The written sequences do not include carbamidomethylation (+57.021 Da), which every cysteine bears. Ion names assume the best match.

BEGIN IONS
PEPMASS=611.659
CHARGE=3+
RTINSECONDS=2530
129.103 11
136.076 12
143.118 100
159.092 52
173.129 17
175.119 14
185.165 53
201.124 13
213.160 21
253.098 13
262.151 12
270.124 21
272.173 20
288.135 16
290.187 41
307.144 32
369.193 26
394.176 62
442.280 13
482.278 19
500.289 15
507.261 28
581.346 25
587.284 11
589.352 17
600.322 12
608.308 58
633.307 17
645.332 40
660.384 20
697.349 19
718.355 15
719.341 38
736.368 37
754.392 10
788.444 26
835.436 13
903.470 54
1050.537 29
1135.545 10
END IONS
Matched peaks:
ion	m/z
y2 +CK	307.144
y3 +S	394.176
y4 +L	507.261
y5 +T	608.308
y6 +Q	736.368
y7 +V	835.436
y10 +DAN	1135.545
b2 +LV	213.160
b4 +WT	500.289
y1-H2O	129.103
y6-H2O	718.355
y6-NH3	719.341
b4-H2O	482.278
b5-H2O	581.346
a2	185.165
internal TV-CO	173.129
internal TV	201.124
internal WT-H2O	270.124
internal WT	288.135
immonium W	159.092
Likeliest peptide: LVWTVVDANVQTLSCK
P(correct): 99%
Modifications: only the fixed ones; Formula: C81H133N21O25S; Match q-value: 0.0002

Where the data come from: Species sampled: Sus scrofa domesticus. Decellularized porcine heart extracellular matrix (HEM) hydrogel, used as a scaffold for engineered human cardiac tissues, was profiled by bottom-up proteomics. The design tests reproducibility across production batches from one donor (A#1–A#3) and across different donor hearts (A, B, C). Sample details: material: decellularized heart extracellular matrix hydrogel. Peptides were produced with trypsin as the protease. The mass spectrometer used was Q Exactive HF, with HCD as the fragmentation method.